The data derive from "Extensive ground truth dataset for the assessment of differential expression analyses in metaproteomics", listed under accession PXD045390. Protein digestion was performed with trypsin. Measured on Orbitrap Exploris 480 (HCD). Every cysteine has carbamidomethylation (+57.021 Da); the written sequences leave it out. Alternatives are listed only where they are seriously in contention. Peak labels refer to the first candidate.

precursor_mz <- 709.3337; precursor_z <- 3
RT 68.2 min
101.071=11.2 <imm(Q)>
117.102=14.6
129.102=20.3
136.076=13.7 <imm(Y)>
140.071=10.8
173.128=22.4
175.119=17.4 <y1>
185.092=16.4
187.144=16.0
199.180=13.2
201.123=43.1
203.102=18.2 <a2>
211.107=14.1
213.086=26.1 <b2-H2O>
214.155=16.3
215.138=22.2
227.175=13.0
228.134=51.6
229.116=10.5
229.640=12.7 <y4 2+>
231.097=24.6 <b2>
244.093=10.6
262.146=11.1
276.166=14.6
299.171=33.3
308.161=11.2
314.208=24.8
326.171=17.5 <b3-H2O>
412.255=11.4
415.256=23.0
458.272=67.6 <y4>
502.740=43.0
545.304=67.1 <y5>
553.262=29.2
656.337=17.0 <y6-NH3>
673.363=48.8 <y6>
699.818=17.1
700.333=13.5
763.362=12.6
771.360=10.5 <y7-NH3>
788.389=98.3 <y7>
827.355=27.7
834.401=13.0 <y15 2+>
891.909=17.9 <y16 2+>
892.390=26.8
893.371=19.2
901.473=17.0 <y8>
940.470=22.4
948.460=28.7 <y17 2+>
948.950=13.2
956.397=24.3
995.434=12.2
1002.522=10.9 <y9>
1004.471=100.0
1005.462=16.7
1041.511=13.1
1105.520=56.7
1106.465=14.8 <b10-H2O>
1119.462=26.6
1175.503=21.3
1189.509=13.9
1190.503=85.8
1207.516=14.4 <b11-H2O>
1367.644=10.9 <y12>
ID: ETLDDGKSYDTLDQSPVSR
Reliability: almost certain
Chemical formula: C88H140N24O37
Theoretical neutral mass: 2124.9811 Da
Error: -0.9 ppm
Backbone bonds with an ion: 11 of 18
Precursor neutral mass: 2124.979 Da
Apparently also in the isolation window: SLITPEM[+15.9949]QAAVDK/2 at m/z 709.86, with b2 201.12, b3 314.21, b4 415.26, y9 1004.47, y10 1105.52